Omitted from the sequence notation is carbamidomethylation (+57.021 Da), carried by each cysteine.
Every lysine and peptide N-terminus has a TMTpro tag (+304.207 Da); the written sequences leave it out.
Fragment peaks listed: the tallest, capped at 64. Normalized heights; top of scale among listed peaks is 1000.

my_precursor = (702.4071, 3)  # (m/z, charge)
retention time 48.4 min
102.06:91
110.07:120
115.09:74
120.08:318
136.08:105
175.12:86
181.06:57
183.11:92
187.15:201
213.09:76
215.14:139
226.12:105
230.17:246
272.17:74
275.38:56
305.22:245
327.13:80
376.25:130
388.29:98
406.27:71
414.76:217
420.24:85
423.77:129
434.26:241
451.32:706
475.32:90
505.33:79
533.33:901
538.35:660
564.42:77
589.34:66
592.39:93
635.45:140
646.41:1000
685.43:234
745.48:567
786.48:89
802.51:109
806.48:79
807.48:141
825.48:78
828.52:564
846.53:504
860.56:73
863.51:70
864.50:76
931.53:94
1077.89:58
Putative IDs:
#1 EVLVTIESSGTFSK: confident, 99%
Molecular formula: C82[13C]14H159N17[15N]4O30; Calculated monoisotopic mass: 2104.1913 Da; Error: +3.9 ppm; Backbone bonds with an ion: 9 of 13; Source protein: Pregnancy zone protein (Pzp, Q61838); Location: 1293-1306; Species: Mus musculus; Precursor neutral mass: 2104.199 Da
Labelled peaks: b3+ 646.41; b2+ 533.33; y1+ 451.32; y2+ 538.35; b4+ 745.48; b5-H2O+ 828.52; b5+ 846.53; F immonium 120.08; whole tag 305.22; b1+ 434.26; y3+ 685.43; int TI-CO 187.15; int TI 215.14; E immonium 102.06; y4+ 786.48; a2+ 505.33; y5-H2O+ 825.48; a1+ 406.27

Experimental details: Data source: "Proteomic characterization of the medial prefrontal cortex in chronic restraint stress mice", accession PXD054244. Taxon: Mus musculus. Proteolysis was carried out with trypsin. The instrument in this experiment was Orbitrap Fusion Lumos.